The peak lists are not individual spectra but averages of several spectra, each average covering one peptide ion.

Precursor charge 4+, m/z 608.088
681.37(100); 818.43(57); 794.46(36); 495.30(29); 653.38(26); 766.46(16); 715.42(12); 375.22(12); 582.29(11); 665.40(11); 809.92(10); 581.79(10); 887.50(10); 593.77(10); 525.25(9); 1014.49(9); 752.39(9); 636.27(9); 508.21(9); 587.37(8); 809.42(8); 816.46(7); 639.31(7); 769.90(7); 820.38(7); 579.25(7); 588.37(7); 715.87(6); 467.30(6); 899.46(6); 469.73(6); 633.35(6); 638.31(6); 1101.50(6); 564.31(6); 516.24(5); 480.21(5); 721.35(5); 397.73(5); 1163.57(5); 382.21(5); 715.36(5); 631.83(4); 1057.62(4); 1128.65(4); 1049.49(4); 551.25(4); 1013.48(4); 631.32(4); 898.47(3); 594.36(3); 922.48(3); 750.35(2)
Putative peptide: GRPALWIPGTDHAGIATQLVVEK
Confidence in the match: secure
Modified residues: none
Elemental formula: C110H177N31O31
Calculated mass: 2428.3227 Da
Intensity explained: 70%
Bonds covered: 14 of 22
Order not shown by the fragments: G1-A4, G9-D11, L19-V20, V21-K23
Identified fragments:
mz,ion
681.37,b6
818.43,y16 2+
794.46,b7
495.30,b5
653.38,a6
766.46,a7
715.42,y6
375.22,y3
809.92,y16-NH3 2+
887.50,y8
508.21,int. PGTDH
587.37,y5
809.42,y16-H2O 2+
816.46,y7
769.90,y15 2+
579.25,int. PGTDHA
588.37,y5 isotope
715.87,b14 2+ isotope
467.30,a5
633.35,y12 2+
397.73,b7 2+
382.21,b4
715.36,b14 2+
1057.62,y10
1128.65,y11

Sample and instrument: The sample was prepared from Zea mays. The data were collected using CID fragmentation.